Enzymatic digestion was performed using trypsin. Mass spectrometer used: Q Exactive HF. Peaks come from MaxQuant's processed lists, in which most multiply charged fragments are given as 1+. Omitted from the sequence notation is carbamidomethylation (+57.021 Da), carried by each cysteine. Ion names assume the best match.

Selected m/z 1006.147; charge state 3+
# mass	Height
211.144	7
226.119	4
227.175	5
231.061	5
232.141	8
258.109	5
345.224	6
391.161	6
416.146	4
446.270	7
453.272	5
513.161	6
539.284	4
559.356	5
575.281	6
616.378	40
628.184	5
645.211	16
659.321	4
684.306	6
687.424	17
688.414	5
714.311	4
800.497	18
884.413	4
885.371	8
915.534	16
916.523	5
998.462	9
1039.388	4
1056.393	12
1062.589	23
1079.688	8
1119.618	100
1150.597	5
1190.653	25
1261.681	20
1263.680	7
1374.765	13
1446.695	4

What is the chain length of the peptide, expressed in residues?
Its length is 28 residues.

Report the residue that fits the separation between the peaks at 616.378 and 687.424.
Observed 71.046, residue mass 71.037, matched to alanine (A).

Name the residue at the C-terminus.
R, arginine.

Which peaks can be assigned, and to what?
232.14 y2
345.22 y3
446.27 y4
559.36 y5
616.38 y6
687.42 y7
800.50 y8
915.53 y9
1062.59 y10
1119.62 y11
1190.65 y12
1261.68 y13
1374.77 y14
231.06 b2
416.15 b4
645.21 b6
1056.39 b9
513.16 b5-17
628.18 b6-17
1039.39 b9-17
226.12 int PQ
227.18 int LL
258.11 int EQ
391.16 int AGFD

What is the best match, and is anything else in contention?
DDANNDPQWSEEQLLAAGFDLAGLTIGR
How sure: 99%
Competing matches: none

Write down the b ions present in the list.
b2, b4, b6 and b9.

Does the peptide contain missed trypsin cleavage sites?
Zero.

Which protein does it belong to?
Bifunctional phosphoribosylaminoimidazole carboxylase/phosphoribosylaminoimidazole succinocarboxamide synthetase isoform X1 (paics, A0AB32TF25), residues 749 to 776.